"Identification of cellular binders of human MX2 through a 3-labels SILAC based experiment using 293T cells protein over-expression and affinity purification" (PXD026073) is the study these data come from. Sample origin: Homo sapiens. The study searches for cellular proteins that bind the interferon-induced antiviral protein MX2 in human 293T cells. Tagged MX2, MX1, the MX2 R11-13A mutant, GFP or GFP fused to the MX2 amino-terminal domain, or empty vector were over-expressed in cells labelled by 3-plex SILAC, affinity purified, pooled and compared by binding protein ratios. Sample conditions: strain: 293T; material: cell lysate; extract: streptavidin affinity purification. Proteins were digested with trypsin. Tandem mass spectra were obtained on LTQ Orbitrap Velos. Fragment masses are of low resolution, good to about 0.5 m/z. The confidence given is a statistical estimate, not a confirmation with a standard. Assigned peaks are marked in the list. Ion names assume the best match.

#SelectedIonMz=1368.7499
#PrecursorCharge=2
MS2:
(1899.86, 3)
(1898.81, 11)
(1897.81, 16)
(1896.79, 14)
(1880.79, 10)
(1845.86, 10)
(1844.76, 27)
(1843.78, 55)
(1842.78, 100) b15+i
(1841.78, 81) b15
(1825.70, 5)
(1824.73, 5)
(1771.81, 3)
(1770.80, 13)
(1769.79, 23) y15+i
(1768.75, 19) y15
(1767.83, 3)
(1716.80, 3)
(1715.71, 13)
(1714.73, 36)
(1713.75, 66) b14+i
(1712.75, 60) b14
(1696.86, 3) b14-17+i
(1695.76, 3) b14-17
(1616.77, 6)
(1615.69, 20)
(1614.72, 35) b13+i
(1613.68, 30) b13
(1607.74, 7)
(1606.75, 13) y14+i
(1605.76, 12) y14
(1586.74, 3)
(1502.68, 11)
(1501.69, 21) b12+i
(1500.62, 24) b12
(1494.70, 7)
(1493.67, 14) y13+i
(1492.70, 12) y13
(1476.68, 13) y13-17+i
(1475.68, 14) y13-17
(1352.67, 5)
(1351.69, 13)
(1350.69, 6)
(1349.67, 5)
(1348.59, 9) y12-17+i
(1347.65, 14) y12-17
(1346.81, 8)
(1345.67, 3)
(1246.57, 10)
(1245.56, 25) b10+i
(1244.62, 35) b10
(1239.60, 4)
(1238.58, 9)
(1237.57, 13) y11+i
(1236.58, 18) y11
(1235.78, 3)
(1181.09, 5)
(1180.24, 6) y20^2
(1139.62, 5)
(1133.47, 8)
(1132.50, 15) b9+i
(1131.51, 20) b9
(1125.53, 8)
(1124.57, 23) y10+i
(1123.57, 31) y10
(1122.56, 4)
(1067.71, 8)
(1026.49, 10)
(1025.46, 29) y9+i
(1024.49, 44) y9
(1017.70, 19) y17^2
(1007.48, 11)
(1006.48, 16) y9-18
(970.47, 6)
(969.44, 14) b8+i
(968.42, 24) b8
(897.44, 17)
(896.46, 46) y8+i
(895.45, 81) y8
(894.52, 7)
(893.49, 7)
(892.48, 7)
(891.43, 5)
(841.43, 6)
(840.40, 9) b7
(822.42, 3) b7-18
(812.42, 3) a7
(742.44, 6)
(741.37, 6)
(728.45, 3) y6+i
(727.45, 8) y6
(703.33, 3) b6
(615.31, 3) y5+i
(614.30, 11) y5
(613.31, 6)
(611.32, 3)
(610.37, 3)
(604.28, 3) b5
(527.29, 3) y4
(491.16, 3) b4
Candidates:
  TFEIIVHQYIQQLVEPALSMLQK(+8.01): confident
Mods: a heavy SILAC label on K23
Formula: C120[13C]6H202N28[15N]2O35S
Mass error: +1.5 ppm
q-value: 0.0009
Source protein: Interferon-induced GTP-binding protein Mx2 (MX2, P20592)
Residues whose order the peaks leave open: T1-E3, P16-A17, M20-K23